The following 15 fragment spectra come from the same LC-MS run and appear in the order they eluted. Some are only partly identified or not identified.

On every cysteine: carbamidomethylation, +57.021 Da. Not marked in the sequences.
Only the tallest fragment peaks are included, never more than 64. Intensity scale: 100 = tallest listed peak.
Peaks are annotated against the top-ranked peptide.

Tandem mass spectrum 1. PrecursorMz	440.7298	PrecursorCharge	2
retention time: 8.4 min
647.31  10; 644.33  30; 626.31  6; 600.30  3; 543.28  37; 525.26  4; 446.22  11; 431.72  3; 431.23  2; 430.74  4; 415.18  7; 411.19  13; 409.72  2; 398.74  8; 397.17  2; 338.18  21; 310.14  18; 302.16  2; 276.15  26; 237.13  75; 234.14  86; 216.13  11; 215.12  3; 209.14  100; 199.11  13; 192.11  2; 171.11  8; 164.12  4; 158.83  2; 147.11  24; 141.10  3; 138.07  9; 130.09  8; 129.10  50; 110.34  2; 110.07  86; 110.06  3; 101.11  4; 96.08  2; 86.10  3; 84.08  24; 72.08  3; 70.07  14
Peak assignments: 70.07 (immonium P), 72.08 (immonium V), 84.08 (immonium K-NH3), 101.11 (immonium K), 110.07 (immonium H), 129.10 (y1-H2O), 130.09 (y1-NH3), 147.11 (y1), 171.11 (internal TP-CO), 199.11 (internal TP), 209.14 (a2), 216.13 (y2-H2O), 234.14 (y2), 237.13 (b2), 310.14 (internal PPD), 338.18 (b3), 397.17 (internal PPDS), 411.19 (internal TPPD), 446.22 (y4), 525.26 (y5-H2O), 543.28 (y5), 626.31 (y6-H2O), 644.33 (y6), 647.31 (b6)
Best candidate: HVTPPDSK (confidence 99%)
Modified residues: none | Chemical formula: C38H61N11O13 | Monoisotopic mass: 879.4450 Da | Error: +0.0 ppm | Share of listed intensity explained: 88% | Termini: one end was not made by the enzyme

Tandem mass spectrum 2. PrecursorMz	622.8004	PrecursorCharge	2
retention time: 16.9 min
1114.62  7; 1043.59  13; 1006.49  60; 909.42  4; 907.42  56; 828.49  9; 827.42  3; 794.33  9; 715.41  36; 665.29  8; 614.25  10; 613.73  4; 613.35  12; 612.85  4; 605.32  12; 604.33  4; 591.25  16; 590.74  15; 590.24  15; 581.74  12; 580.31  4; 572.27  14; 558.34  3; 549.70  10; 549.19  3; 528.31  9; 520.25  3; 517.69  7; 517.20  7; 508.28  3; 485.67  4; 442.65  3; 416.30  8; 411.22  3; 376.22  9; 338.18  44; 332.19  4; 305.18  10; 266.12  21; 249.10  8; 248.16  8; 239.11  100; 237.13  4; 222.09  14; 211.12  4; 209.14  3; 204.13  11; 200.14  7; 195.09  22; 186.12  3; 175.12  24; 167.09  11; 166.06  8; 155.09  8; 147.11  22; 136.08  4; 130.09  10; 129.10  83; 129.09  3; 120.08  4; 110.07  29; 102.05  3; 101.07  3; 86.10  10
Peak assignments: 86.10 (immonium L/I), 102.05 (immonium E), 110.07 (immonium H), 129.10 (y1-H2O), 130.09 (y1-NH3), 147.11 (y1), 186.12 (y2-H2O), 204.13 (y2), 209.14 (internal HV-CO), 211.12 (a2), 237.13 (internal HV), 239.11 (b2), 305.18 (y3), 338.18 (b3), 376.22 (y4), 572.27 (y10++), 580.31 (b5), 665.29 (y6), 794.33 (y7), 907.42 (y8), 1006.49 (y9)
Best candidate: THVLECEATGK (confidence 99%)
Modified residues: only the fixed ones | Chemical formula: C51H85N15O19S | Monoisotopic mass: 1243.5867 Da | Error: -0.4 ppm | Share of listed intensity explained: 56%

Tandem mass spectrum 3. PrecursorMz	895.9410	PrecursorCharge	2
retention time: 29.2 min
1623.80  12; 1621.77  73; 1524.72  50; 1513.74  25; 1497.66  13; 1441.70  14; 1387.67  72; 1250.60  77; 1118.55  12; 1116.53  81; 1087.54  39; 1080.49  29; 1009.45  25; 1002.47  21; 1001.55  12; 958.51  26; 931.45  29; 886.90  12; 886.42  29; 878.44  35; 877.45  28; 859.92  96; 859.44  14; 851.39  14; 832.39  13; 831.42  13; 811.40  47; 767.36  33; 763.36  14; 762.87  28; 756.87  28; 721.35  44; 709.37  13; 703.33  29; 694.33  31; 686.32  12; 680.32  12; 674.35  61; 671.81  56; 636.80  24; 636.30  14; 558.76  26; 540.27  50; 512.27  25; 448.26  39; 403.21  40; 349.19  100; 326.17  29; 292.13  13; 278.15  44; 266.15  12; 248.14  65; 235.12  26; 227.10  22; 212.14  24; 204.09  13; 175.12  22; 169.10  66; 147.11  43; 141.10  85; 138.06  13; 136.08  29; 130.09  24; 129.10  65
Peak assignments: 129.10 (y1-H2O), 130.09 (y1-NH3), 136.08 (immonium Y), 141.10 (a2), 147.11 (y1), 169.10 (b2), 227.10 (internal PE), 235.12 (internal PH), 248.14 (b3-H2O), 266.15 (b3), 278.15 (y2), 326.17 (internal PEV), 349.19 (y3), 403.21 (b4), 448.26 (y4), 512.27 (a5), 540.27 (b5), 558.76 (b10++), 671.81 (b12++), 674.35 (y6), 694.33 (y12++), 703.33 (b6), 721.35 (b13++), 756.87 (b14++), 762.87 (y13++), 811.40 (y14++), 851.39 (y15-NH3++), 859.44 (y8), 859.92 (y15++), 886.42 (precursor-H2O++), 931.45 (b8), 958.51 (y9), 1002.47 (b9), 1087.54 (y10), 1116.53 (b10), 1250.60 (y11), 1387.67 (y12), 1441.70 (b13), 1524.72 (y13), 1621.77 (y14)
Best candidate: APPHHYEVANPEVAMK at M+1 (confidence 99%)
Modified residues: none | Chemical formula: C80H120N22O23S | Monoisotopic mass: 1788.8617 Da | Share of listed intensity explained: 80%

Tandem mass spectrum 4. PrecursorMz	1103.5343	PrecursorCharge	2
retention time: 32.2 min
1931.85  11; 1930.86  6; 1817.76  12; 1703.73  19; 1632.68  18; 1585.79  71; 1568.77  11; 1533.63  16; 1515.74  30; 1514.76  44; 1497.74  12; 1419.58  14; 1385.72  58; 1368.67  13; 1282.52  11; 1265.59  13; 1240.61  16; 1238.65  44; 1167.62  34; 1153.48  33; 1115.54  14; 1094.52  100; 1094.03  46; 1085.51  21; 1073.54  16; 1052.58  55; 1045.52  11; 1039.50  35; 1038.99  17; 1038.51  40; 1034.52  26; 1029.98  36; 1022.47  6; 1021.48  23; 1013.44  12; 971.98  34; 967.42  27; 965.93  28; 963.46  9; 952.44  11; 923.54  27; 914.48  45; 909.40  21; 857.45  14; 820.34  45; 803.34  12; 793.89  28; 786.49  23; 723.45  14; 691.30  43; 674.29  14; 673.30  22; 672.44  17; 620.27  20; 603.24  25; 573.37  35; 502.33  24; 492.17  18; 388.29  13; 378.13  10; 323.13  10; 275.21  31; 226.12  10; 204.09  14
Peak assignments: 275.21 (y2), 378.13 (b3), 388.29 (y3), 492.17 (b4), 502.33 (y4), 573.37 (y5), 603.24 (b5-NH3), 620.27 (b5), 672.44 (y6), 673.30 (b6-H2O), 674.29 (b6-NH3), 691.30 (b6), 786.49 (y7), 820.34 (b7), 857.45 (y15++), 909.40 (b16++), 914.48 (y16++), 923.54 (y8), 963.46 (y17-NH3++), 965.93 (b17++), 967.42 (b8), 971.98 (y17++), 1021.48 (b18-NH3++), 1029.98 (b18++), 1052.58 (y9), 1094.03 (precursor-H2O++), 1094.52 (precursor-NH3++), 1153.48 (b10), 1167.62 (y10), 1238.65 (y11), 1282.52 (b11), 1368.67 (y12-NH3), 1385.72 (y12), 1419.58 (b12), 1497.74 (y13-NH3), 1514.76 (y13), 1533.63 (b13), 1568.77 (y14-NH3), 1585.79 (y14), 1632.68 (b14), 1703.73 (b15), 1817.76 (b16), 1930.86 (b17), 1931.85 (b17 13C)
Best candidate: FDDNKAEFADEHNVANLKK at M+1 (confidence 99%)
Modified residues: none | Chemical formula: C96H145N27O33 | Monoisotopic mass: 2204.0498 Da | Share of listed intensity explained: 78%

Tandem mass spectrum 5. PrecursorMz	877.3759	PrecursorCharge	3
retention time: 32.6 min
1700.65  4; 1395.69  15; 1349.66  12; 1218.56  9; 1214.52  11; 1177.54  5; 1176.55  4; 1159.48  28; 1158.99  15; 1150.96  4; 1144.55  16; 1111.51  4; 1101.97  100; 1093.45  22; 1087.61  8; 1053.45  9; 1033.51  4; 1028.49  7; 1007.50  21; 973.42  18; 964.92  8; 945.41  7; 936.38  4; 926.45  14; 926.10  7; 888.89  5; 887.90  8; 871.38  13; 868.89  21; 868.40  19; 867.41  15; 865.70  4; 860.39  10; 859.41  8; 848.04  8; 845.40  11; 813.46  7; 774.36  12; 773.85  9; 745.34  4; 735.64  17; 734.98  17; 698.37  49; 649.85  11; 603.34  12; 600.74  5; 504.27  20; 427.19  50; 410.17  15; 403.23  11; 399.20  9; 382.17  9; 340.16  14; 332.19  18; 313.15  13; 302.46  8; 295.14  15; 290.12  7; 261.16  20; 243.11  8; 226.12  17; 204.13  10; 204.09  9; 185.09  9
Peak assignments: 185.09 (b2), 204.13 (y2), 226.12 (internal PQ), 243.11 (internal QN), 261.16 (y3), 295.14 (b3-H2O), 313.15 (b3), 332.19 (y4), 340.16 (internal PQN), 399.20 (a4), 403.23 (y5), 410.17 (b4-NH3), 427.19 (b4), 504.27 (y6), 603.34 (y7), 745.34 (y14++), 773.85 (y15++), 774.36 (y15++ 13C), 964.92 (y19-NH3++), 973.42 (y19++), 1007.50 (y10), 1053.45 (y20++), 1093.45 (y21-NH3++), 1101.97 (y21++), 1144.55 (y11), 1158.99 (y22++), 1159.48 (y22++ 13C)
Best candidate: SPQNPCGNNNGGCQHMCIVTAAGGK at M+1 (confidence 99%)
Modified residues: only the fixed ones | Chemical formula: C102H165N37O37S4 | Monoisotopic mass: 2628.1050 Da | Share of listed intensity explained: 57%

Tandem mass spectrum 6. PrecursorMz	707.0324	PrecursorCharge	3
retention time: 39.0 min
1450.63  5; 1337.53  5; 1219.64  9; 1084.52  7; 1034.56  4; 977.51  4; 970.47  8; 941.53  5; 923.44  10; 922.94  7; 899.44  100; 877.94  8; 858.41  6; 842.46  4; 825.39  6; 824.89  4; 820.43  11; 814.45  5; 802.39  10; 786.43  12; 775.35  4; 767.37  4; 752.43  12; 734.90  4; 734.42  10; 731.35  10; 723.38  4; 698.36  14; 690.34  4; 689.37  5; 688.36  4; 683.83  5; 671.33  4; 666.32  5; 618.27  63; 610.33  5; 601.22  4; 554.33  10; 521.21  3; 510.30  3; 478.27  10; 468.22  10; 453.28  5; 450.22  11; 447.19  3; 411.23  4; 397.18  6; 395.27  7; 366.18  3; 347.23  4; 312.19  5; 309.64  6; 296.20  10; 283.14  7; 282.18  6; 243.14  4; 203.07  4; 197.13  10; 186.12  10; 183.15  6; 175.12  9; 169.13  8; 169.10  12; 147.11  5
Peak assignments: 169.10 (internal AP), 175.12 (y1), 186.12 (internal GK), 243.14 (b3), 282.18 (internal PAL), 283.14 (internal PGQ), 309.64 (y5++), 312.19 (internal PIT), 366.18 (y6++), 397.18 (internal PGQN), 450.22 (y8++), 453.28 (b5), 468.22 (internal PGQNA), 521.21 (y4), 554.33 (b6), 610.33 (b13++), 618.27 (y5), 683.83 (y13++), 731.35 (y6), 734.42 (b8-H2O), 752.43 (b8), 802.39 (y7), 824.89 (y16-NH3++), 899.44 (y8), 970.47 (y9), 1034.56 (b11), 1084.52 (y10), 1219.64 (b13)
Best candidate: GGKPITPTPGQNAPALPGCER at M+1 (confidence 99%)
Modified residues: only the fixed ones | Chemical formula: C90H148N28O29S | Monoisotopic mass: 2117.0688 Da | Share of listed intensity explained: 62%

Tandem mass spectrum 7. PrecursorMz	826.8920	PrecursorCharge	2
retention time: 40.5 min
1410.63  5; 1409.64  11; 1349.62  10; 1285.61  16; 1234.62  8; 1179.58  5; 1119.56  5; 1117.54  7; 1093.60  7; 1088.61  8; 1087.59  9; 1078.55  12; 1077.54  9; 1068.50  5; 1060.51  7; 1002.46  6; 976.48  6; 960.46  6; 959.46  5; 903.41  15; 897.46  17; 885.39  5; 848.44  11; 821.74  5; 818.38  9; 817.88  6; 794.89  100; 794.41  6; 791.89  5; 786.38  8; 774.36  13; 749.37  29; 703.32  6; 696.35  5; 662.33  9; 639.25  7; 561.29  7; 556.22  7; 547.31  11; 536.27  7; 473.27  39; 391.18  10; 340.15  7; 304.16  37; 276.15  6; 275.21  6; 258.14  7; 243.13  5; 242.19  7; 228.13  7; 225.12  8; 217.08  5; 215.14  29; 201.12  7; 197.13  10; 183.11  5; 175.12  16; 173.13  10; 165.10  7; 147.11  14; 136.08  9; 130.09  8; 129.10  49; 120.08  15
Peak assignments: 129.10 (y1-H2O), 130.09 (y1-NH3), 147.11 (y1), 215.14 (a2), 225.12 (b2-H2O), 243.13 (b2), 258.14 (y2-H2O), 276.15 (y2), 340.15 (b3-H2O), 391.18 (y3), 556.22 (b5-H2O), 561.29 (y5), 662.33 (y6), 749.37 (y7), 848.44 (y8), 885.39 (b8-NH3), 959.46 (y9-NH3), 960.46 (y9-NH3 13C), 976.48 (y9), 1060.51 (y10-NH3), 1077.54 (y10)
Best candidate: EIDDTTQVSTGIDEK at M+2 (confidence 99%)
Modified residues: none | Chemical formula: C67H111N17O31 | Monoisotopic mass: 1649.7632 Da | Share of listed intensity explained: 32%

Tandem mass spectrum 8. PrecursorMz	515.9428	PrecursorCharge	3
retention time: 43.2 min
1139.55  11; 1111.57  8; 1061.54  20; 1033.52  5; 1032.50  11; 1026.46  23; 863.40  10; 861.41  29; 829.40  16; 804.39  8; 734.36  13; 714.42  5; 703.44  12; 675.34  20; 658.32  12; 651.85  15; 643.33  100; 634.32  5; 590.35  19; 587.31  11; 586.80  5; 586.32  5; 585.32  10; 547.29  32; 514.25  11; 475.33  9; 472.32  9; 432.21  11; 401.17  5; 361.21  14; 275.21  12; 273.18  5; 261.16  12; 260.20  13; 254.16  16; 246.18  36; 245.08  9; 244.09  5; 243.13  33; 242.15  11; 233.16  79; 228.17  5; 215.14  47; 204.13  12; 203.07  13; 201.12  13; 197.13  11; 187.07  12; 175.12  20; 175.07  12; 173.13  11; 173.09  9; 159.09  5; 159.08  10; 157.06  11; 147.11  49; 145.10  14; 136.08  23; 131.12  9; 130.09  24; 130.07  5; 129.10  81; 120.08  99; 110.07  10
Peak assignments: 129.10 (y1-H2O), 130.09 (y1-NH3), 147.11 (y1), 215.14 (a2), 243.13 (b2), 275.21 (y2), 475.33 (y4), 586.80 (y10-NH3++), 590.35 (y5), 643.33 (y11-NH3++), 651.85 (y11++), 703.44 (y6), 1061.54 (y9)
Best candidate: IELQDNEIDSIKK at M+1 (confidence 99%)
Modified residues: none | Chemical formula: C66H113N17O25 | Monoisotopic mass: 1543.8094 Da | Share of listed intensity explained: 35%

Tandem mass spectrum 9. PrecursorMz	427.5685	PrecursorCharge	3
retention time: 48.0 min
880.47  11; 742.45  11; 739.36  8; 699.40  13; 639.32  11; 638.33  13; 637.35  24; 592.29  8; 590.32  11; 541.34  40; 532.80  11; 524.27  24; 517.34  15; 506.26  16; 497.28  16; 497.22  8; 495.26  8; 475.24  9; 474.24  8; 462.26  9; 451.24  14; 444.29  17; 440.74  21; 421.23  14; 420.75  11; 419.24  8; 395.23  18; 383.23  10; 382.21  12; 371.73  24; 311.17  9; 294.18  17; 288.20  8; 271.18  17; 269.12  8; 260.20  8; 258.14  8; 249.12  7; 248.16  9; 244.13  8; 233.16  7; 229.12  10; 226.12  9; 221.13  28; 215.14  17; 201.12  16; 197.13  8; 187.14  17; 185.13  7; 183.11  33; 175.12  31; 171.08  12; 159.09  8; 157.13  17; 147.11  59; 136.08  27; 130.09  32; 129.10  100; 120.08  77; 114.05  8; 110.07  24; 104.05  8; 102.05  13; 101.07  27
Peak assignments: 101.07 (a1), 102.05 (immonium E), 120.08 (immonium F), 129.10 (y1-H2O), 130.09 (y1-NH3), 147.11 (y1), 269.12 (b3-H2O), 294.18 (y2), 382.21 (b4-H2O), 383.23 (y6++), 395.23 (y3), 421.23 (precursor-H2O+++), 440.74 (y7++), 497.28 (y8++), 506.26 (y4-H2O), 524.27 (y4), 532.80 (y9++), 637.35 (y5), 880.47 (y7)
Best candidate: QSALDKIETFK at M+1 (confidence 99%)
Modified residues: none | Chemical formula: C57H94N14O19 | Monoisotopic mass: 1278.6820 Da | Share of listed intensity explained: 46%

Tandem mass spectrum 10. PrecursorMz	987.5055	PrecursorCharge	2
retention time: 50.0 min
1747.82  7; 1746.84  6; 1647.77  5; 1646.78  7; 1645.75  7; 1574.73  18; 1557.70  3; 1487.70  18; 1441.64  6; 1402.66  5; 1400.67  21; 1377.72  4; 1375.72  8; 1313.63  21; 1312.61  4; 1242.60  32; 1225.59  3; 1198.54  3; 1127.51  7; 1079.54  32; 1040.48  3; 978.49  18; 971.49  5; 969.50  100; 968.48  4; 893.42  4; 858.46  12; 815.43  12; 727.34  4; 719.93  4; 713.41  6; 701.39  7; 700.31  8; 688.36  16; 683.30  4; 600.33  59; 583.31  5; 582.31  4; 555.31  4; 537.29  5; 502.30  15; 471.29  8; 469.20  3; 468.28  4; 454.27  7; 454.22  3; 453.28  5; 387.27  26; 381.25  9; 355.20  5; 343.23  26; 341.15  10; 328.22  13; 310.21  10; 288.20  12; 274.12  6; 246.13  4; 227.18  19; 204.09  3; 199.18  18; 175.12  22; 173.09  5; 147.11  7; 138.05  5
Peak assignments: 147.11 (y1), 173.09 (internal TA), 199.18 (a2), 227.18 (b2), 310.21 (b3-H2O), 328.22 (b3), 343.23 (y3), 381.25 (b4-H2O), 453.28 (y4-H2O), 454.27 (y4-NH3), 468.28 (b5-H2O), 471.29 (y4), 555.31 (b6-H2O), 600.33 (y5), 815.43 (y7), 978.49 (y8), 1079.54 (y9), 1242.60 (y10), 1313.63 (y11), 1400.67 (y12), 1487.70 (y13), 1557.70 (y14-NH3), 1574.73 (y14)
Best candidate: LLTASSSAYTYNTEQPVK at M+1 (confidence 99%)
Modified residues: none | Chemical formula: C87H137N21O31 | Monoisotopic mass: 1971.9789 Da | Share of listed intensity explained: 49%

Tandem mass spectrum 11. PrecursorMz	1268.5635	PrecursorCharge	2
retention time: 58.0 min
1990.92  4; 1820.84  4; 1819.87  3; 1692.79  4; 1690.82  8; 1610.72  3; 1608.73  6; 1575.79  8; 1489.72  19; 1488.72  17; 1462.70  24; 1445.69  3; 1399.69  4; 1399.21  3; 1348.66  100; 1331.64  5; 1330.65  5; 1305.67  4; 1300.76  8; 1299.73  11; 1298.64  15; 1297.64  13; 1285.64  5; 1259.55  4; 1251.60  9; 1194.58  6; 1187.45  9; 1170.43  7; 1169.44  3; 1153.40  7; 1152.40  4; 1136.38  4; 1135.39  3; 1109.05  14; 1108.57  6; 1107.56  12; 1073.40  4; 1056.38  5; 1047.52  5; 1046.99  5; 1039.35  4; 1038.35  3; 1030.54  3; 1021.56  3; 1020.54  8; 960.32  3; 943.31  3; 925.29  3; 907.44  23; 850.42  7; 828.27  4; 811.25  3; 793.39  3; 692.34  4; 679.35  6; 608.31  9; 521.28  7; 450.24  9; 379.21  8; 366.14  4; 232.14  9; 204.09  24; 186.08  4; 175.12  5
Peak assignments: 175.12 (y1), 232.14 (y2), 379.21 (y3), 450.24 (y4), 521.28 (y5), 608.31 (y6), 679.35 (y7), 793.39 (y8), 828.27 (b9-NH3), 850.42 (y9), 907.44 (y10), 943.31 (b10-NH3), 960.32 (b10), 1020.54 (y11), 1056.38 (b11-NH3), 1073.40 (b11), 1107.56 (y12), 1169.44 (b12-H2O), 1170.43 (b12-NH3), 1187.45 (b12), 1194.58 (y13), 1251.60 (y14), 1259.55 (precursor-NH3++), 1330.65 (y15-H2O), 1331.64 (y15-NH3), 1348.66 (y15), 1445.69 (y16-NH3), 1462.70 (y16), 1575.79 (y17), 1690.82 (y18), 1819.87 (y19), 1990.92 (y21)
Best candidate: GGDNNSGNEDLNPGSSLGGNASAAFGR at M+1 (confidence 99%)
Modified residues: none | Chemical formula: C100H155N35O43 | Monoisotopic mass: 2534.1018 Da | Share of listed intensity explained: 60%

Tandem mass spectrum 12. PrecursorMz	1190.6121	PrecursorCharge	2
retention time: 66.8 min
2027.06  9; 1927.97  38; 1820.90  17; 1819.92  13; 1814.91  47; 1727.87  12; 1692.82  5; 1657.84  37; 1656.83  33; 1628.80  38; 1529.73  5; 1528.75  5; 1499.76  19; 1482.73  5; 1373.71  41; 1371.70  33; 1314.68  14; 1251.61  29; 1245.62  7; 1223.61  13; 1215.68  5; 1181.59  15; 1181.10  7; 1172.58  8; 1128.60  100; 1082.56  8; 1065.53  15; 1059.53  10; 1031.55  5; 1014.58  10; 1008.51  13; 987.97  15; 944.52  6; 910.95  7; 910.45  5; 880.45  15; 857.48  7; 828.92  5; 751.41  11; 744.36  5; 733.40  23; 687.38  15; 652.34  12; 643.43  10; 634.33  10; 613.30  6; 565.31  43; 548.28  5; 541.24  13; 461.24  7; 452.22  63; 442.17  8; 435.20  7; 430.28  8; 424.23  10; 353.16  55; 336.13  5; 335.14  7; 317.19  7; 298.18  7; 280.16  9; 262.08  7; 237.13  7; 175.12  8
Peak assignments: 175.12 (y1), 237.13 (internal HV), 317.19 (y3), 335.14 (b3-H2O), 336.13 (b3-NH3), 353.16 (b3), 424.23 (a4), 430.28 (y4), 435.20 (b4-NH3), 452.22 (b4), 548.28 (b5-NH3), 565.31 (b5), 634.33 (b6-H2O), 652.34 (b6), 687.38 (y7), 733.40 (b7-H2O), 751.41 (b7), 857.48 (y9), 880.45 (b8), 910.95 (b18++), 944.52 (y10), 1008.51 (b9), 1031.55 (y11), 1065.53 (b10), 1082.56 (y21++), 1128.60 (y12), 1181.10 (precursor-H2O++), 1181.59 (precursor-NH3++), 1223.61 (a11), 1251.61 (b11), 1314.68 (y13), 1371.70 (y14), 1482.73 (y15-NH3), 1499.76 (y15), 1628.80 (y16), 1692.82 (b16), 1727.87 (y17), 1814.91 (y18), 1820.90 (b18), 1927.97 (y19), 2027.06 (y20)
Best candidate: TNHVISVEQGWPSSGIGAEIAAR at M+1 (confidence 99%)
Modified residues: none | Chemical formula: C103H163N31O34 | Monoisotopic mass: 2378.1979 Da | Share of listed intensity explained: 74%

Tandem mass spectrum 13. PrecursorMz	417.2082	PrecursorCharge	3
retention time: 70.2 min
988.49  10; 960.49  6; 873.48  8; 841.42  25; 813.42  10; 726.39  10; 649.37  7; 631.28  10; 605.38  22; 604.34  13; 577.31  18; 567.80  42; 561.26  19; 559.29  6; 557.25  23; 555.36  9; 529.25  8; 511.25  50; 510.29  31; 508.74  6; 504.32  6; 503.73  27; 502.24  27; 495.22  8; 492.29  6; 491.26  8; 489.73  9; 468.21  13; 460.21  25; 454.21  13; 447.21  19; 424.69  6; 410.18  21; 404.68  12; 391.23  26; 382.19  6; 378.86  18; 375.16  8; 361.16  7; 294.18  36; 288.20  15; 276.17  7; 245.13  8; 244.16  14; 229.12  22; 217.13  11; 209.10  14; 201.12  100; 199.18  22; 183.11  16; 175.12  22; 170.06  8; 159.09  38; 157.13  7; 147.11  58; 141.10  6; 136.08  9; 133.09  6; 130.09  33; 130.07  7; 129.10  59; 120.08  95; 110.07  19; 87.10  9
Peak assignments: 129.10 (y1-H2O), 130.09 (y1-NH3), 147.11 (y1), 201.12 (a2), 229.12 (b2), 244.16 (y2), 378.86 (y11+++), 502.24 (y10-H2O++), 511.25 (y10++), 559.29 (y11-NH3++), 567.80 (y11++)
Best candidate: DLAQAVAEVAPK plus a calcium ion in place of two protons (+37.947 Da), site not determined (confidence 25%)

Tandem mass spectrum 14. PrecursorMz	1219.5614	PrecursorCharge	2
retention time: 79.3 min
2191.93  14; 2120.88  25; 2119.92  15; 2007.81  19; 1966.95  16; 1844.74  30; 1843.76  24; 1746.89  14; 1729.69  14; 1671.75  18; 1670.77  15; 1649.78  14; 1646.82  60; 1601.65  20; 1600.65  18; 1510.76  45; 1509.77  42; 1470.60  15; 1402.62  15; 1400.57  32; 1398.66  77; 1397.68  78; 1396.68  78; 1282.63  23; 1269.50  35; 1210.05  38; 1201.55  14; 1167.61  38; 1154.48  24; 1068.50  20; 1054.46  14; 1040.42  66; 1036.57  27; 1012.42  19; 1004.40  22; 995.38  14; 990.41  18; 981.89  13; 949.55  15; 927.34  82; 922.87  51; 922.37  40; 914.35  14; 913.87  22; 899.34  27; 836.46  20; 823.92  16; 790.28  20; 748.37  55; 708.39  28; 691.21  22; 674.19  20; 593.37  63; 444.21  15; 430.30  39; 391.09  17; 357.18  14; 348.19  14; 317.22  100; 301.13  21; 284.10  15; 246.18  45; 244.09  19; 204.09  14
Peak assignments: 244.09 (internal QD), 246.18 (y2), 284.10 (b2-NH3), 301.13 (b2), 317.22 (y3), 348.19 (internal YIA), 357.18 (internal LQD), 391.09 (internal CDD), 430.30 (y4), 444.21 (internal SLQD), 593.37 (y5), 674.19 (b5-NH3), 691.21 (b5), 708.39 (y6), 790.28 (b6), 823.92 (y14++), 836.46 (y7), 899.34 (a7), 913.87 (b15-NH3++), 922.37 (b15++), 922.87 (b15++ 13C), 927.34 (b7), 949.55 (y8), 995.38 (b16-NH3++), 1012.42 (a8), 1036.57 (y9), 1040.42 (b8), 1068.50 (y18++), 1154.48 (b9), 1167.61 (y10), 1210.05 (precursor-NH3++), 1269.50 (b10), 1282.63 (y11), 1396.68 (y12), 1397.68 (y12 13C), 1509.77 (y13), 1510.76 (y13 13C), 1600.65 (b13), 1601.65 (b13 13C), 1646.82 (y14), 1843.76 (b15), 2119.92 (b17)
Best candidate: WNCDDVHINDMSLQDYIAVK at M+2 (confidence 99%)
Modified residues: only the fixed ones | Chemical formula: C105H158N28O35S2 | Monoisotopic mass: 2435.0886 Da | Share of listed intensity explained: 75%

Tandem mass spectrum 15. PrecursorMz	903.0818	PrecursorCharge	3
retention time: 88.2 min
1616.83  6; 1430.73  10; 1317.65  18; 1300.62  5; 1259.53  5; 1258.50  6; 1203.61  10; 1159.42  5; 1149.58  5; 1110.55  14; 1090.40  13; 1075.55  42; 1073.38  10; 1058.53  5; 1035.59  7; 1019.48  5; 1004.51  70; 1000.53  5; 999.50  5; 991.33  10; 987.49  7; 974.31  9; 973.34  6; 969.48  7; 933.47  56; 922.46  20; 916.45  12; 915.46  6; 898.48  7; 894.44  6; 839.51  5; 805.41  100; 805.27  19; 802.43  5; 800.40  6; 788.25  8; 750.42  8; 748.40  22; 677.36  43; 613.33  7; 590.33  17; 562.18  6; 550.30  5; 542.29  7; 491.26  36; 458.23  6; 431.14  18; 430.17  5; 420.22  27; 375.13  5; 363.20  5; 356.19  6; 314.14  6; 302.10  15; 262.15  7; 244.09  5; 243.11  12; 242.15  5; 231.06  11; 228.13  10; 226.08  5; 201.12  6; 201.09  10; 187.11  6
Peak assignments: 187.11 (internal VS), 201.09 (internal AE), 226.08 (internal NE-H2O), 228.13 (internal LN), 231.06 (b2), 243.11 (internal NQ), 244.09 (internal NE), 262.15 (y2), 302.10 (b3), 363.20 (y3), 420.22 (y4), 430.17 (internal NEW), 431.14 (b4), 458.23 (y10-H2O++), 491.26 (y5), 562.18 (b5), 590.33 (y6), 677.36 (y7), 748.40 (y8), 788.25 (b7-NH3), 800.40 (y17-NH3++), 805.27 (b7), 805.41 (y9), 915.46 (y10-H2O), 916.45 (y10-NH3), 933.47 (y10), 973.34 (b8-H2O), 974.31 (b8-NH3), 987.49 (y11-NH3), 1004.51 (y11), 1058.53 (y12-NH3), 1073.38 (b9-NH3), 1075.55 (y12), 1090.40 (b9), 1159.42 (b10-H2O), 1203.61 (y13), 1258.50 (b11-H2O), 1300.62 (y14-NH3), 1317.65 (y14), 1430.73 (y15), 1616.83 (y17)
Best candidate: DDAEMNEWVSVLNQAAQGASVAGTSR at M+1 (confidence 99%)
Modified residues: none | Chemical formula: C111H176N34O43S | Monoisotopic mass: 2705.2351 Da | Share of listed intensity explained: 81%

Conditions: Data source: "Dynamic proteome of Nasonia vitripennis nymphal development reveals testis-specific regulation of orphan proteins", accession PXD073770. Species of origin: Nasonia vitripennis. Protein digestion was performed with trypsin. The experiment used Q Exactive HF as its mass spectrometer.